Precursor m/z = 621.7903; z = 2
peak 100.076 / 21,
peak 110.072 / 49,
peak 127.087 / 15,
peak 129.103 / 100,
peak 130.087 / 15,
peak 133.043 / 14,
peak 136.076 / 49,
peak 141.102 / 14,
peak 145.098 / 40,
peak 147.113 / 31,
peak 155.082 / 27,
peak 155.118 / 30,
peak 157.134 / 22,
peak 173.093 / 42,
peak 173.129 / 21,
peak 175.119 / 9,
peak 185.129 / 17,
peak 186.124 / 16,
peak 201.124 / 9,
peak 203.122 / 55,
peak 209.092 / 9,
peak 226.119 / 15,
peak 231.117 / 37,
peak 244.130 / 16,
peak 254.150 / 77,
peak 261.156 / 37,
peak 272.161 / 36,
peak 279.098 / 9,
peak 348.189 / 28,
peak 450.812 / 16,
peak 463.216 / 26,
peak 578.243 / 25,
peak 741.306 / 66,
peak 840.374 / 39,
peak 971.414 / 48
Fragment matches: 129.103 = y1-H2O, 254.150 = b3-H2O, 741.306 = y6, 203.122 = int(VM-CO), 136.076 = imm Y, 971.414 = y8, 173.093 = b2, 145.098 = a2, 840.374 = y7, 231.117 = int(VM), 261.156 = y2, 272.161 = b3, 147.113 = y1, 348.189 = y3, 155.082 = b2-H2O, 463.216 = y4, 578.243 = y5, 173.129 = int(TV-CO), 244.130 = y2-NH3, 130.087 = y1-NH3, 279.098 = int(YD), 201.124 = int(TV)
Assignment: ATVMVYDDSNK
Reliability: 99%
PTMs: none; Formula: C52H83N13O20S; Calculated mass: 1241.5598 Da; Intensity explained: 77%; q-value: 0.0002; Protein match: Vasodilator-stimulated phosphoprotein (VASP, F6VZY5); Location: 11-21; Organism: Equus caballus; Residues whose order the peaks leave open: A1-T2

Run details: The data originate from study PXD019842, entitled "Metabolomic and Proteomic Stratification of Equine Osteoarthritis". Source organism: Equus caballus. The sample: material: synovial fluid; extract: ProteoMiner depleted. Proteins were proteolysed with trypsin. Instrument for these spectra: Q Exactive.